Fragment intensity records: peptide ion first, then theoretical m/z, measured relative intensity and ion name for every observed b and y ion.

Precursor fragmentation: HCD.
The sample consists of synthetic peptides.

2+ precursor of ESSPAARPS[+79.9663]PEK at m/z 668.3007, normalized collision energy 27
147.113:24% <y1>
373.208:60% <y3>
516.747:100% <y9 2+>
560.263:60% <y10 2+>
603.779:26% <y11 2+>
637.259:46% <y5>
699.342:58% <b7>
793.360:6% <y6>
864.398:11% <y7>
1032.487:44% <y9>
1189.489:24% <b11>

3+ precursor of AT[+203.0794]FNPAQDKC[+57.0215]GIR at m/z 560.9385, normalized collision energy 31
175.119:11% <y1>
345.224:4% <y3>
474.240:3% <y8 2+>
505.255:13% <y4>
522.766:100% <y9 2+>
579.788:46% <y10 2+>
633.350:17% <y5>
653.322:45% <y11 2+>
748.377:16% <y6>
876.436:19% <y7>
947.473:13% <y8>
1044.526:98% <y9>
1158.568:13% <y10>
1305.637:4% <y11>

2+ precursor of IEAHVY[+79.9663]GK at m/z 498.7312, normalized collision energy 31
147.113:13% <y1>
204.134:13% <y2>
243.134:59% <b2>
314.171:9% <b3>
342.149:55% <y5 2+>
377.668:100% <y6 2+>
442.189:46% <y7 2+>
447.164:63% <y3>
451.230:16% <b4>
546.232:79% <y4>
550.298:7% <b5>
683.291:54% <y5>
754.328:94% <y6>
793.328:5% <b6>
850.349:6% <b7>
883.371:20% <y7>

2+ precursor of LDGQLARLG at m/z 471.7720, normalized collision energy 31
229.118:30% <b2>
286.140:4% <b3>
345.224:13% <y3>
414.198:5% <b4>
416.262:45% <y4>
529.346:64% <y5>
657.404:9% <y6>
714.426:100% <y7>
754.421:4% <b7>
829.453:74% <y8>

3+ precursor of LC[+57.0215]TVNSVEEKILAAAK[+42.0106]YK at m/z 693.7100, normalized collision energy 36
147.113:21% <y1>
274.122:55% <b2>
310.176:61% <y2>
375.170:13% <b3>
480.282:40% <y3>
524.332:4% <y9 2+>
551.319:42% <y4>
622.356:55% <y5>
693.393:100% <y6>
702.909:4% <y12 2+>
746.424:13% <y13 2+>
800.424:9% <b15 2+>
803.446:26% <y14 2+>
806.477:91% <y7>
852.980:17% <y15 2+>
903.504:18% <y16 2+>
919.561:64% <y8>
983.519:9% <y17 2+>
1047.656:23% <y9>
1176.699:22% <y10>
1305.741:31% <y11>
1404.810:4% <y12>
1491.842:4% <y13>

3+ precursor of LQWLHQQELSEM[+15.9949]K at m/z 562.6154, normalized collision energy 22
147.113:3% <y1>
242.150:29% <b2>
294.148:2% <y2>
428.229:3% <b3>
467.748:2% <b7 2+>
510.223:5% <y4>
532.270:6% <b8 2+>
573.266:12% <y9 2+>
588.812:1% <b9 2+>
623.307:4% <y5>
629.808:12% <y10 2+>
722.848:100% <y11 2+>
752.349:3% <y6>
786.877:11% <y12 2+>

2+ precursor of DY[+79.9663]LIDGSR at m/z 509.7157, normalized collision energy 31
175.119:7% <y1>
262.151:2% <y2>
319.172:53% <y3>
359.064:100% <b2>
434.199:76% <y4>
452.202:1% <y7 2+>
472.148:32% <b3>
547.283:61% <y5>
660.367:55% <y6>
903.397:2% <y7>

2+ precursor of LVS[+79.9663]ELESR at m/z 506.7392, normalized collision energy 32
175.119:67% <y1>
213.160:77% <b2>
262.151:59% <y2>
391.194:48% <y3>
450.197:13% <y7 2+>
504.278:84% <y4>
633.320:57% <y5>
800.319:100% <y6>

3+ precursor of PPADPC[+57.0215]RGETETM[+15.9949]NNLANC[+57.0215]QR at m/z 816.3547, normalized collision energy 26
381.177:79% <b4>
577.251:14% <y4>
605.761:7% <b11 2+>
648.288:36% <y5>
761.372:14% <y6>
875.415:7% <y7>
989.458:14% <y8>
1033.944:100% <y17 2+>
1091.457:7% <y18 2+>
1126.976:21% <y19 2+>
1175.502:43% <y20 2+>

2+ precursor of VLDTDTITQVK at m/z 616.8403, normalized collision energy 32
147.113:7% <y1>
213.160:39% <b2>
246.181:10% <y2>
328.187:14% <b3>
374.240:9% <y3>
429.234:3% <b4>
475.287:36% <y4>
588.372:10% <y5>
645.309:1% <b6>
689.419:22% <y6>
804.446:21% <y7>
905.494:30% <y8>
987.499:1% <b9>
1020.521:100% <y9>
1133.605:17% <y10>

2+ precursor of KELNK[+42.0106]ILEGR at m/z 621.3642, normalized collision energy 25
175.119:7% <y1>
232.140:96% <y2>
258.145:13% <b2>
361.183:33% <y3>
371.229:20% <b3>
436.253:2% <y7 2+>
474.267:50% <y4>
485.272:10% <b4>
492.795:11% <y8 2+>
557.317:12% <y9 2+>
587.351:56% <y5>
655.377:21% <b5>
757.457:31% <y6>
768.461:23% <b6>
871.500:52% <y7>
881.545:18% <b7>
984.584:95% <y8>
1010.588:49% <b8>
1067.609:4% <b9>
1113.626:100% <y9>

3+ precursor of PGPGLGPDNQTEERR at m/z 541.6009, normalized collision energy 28
155.081:23% <b2>
166.114:6% <y2 2+>
175.119:2% <y1>
230.635:2% <y3 2+>
309.156:5% <b4>
331.220:2% <y2>
422.240:10% <b5>
466.731:19% <y7 2+>
479.261:2% <b6>
572.771:18% <y9 2+>
601.281:76% <y10 2+>
657.823:23% <y11 2+>
686.334:45% <y12 2+>
691.341:3% <b8>
734.861:64% <y13 2+>
763.371:100% <y14 2+>
932.454:2% <y7>

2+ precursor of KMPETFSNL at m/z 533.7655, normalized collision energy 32
132.102:100% <y1>
246.145:47% <y2>
260.143:47% <b2>
333.177:18% <y3>
486.238:21% <b4>
587.286:49% <b5>
734.354:40% <b6>
821.386:39% <b7>
935.429:28% <b8>